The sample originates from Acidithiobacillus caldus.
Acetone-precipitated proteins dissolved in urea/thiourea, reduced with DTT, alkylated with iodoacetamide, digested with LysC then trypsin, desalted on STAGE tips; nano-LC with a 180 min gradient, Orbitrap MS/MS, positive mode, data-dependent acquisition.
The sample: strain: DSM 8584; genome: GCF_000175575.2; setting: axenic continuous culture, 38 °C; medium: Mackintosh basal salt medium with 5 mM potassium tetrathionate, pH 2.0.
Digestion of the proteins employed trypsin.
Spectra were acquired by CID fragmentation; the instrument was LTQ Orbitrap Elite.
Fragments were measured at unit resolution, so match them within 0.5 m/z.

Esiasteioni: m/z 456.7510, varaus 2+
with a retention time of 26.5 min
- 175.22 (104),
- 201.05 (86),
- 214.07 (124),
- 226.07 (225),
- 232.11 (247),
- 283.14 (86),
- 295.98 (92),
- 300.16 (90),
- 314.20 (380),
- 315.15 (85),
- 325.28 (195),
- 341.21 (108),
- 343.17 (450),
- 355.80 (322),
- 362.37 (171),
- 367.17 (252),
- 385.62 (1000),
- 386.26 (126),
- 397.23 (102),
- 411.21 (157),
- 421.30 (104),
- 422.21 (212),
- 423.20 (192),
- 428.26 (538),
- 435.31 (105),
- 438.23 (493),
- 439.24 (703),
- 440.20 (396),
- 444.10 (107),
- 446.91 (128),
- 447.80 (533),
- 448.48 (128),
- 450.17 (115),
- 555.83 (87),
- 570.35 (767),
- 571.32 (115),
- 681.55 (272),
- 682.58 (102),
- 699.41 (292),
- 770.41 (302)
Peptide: AAAELPQGR (prob. 99%)
Monoisotopic mass: 911.4825 Da | Mass error: +5.4 ppm | Explained intensity: 45% | Bonds covered: 6 of 8 | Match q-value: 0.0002 | Measured neutral mass: 911.487 Da
Matched peaks:
* 175.22 = y1
* 214.07 = b3
* 232.11 = y2
* 343.17 = b4
* 385.62 = y7^2+
* 421.30 = y8^2+
* 438.23 = b5-H2O
* 447.80 = parent-H2O^2+
* 570.35 = y5
* 571.32 = y5 13C
* 699.41 = y6
* 770.41 = y7